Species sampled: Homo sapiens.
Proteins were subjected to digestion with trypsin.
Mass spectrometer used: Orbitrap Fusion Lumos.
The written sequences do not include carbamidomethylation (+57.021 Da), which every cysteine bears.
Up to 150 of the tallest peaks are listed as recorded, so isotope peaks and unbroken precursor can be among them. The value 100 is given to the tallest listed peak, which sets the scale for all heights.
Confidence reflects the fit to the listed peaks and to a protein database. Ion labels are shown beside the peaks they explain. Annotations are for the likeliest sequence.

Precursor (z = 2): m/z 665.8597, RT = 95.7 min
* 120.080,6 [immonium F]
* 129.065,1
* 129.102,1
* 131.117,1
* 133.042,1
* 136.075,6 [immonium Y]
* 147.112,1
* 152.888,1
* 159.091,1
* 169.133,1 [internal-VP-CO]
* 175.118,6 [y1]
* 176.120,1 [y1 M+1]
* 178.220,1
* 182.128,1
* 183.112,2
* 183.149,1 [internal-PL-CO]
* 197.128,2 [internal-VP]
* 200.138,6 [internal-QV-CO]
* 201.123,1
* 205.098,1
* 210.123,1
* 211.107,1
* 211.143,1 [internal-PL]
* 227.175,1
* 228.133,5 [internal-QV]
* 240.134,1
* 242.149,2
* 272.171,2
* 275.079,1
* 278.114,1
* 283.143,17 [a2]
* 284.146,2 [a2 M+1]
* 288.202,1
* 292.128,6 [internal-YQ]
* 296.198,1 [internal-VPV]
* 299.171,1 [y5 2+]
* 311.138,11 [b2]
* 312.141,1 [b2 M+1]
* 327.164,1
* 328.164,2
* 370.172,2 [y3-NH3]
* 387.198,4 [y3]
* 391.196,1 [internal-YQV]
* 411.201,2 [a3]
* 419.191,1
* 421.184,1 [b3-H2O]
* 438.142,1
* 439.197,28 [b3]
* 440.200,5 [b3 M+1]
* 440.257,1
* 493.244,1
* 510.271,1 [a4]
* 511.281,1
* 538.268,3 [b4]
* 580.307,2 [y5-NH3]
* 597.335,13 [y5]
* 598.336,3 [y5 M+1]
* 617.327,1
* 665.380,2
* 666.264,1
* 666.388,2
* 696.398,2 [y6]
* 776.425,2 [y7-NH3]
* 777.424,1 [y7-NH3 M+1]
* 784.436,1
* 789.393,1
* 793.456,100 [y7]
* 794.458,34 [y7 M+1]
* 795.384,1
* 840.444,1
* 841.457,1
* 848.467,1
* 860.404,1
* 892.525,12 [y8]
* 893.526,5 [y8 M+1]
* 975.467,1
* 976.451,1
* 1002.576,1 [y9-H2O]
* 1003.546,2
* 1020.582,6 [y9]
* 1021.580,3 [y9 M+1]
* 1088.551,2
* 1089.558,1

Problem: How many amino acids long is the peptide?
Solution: 11 residues long.

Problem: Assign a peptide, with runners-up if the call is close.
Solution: FYQVPVPLPDR (prob. 99%)

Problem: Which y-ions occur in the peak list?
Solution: y1, y3, y5, y6, y7, y8 and y9.

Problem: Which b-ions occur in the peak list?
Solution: b2, b3 and b4.

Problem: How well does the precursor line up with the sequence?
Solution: Calculated m/z: 665.8613; error: -2.5 ppm.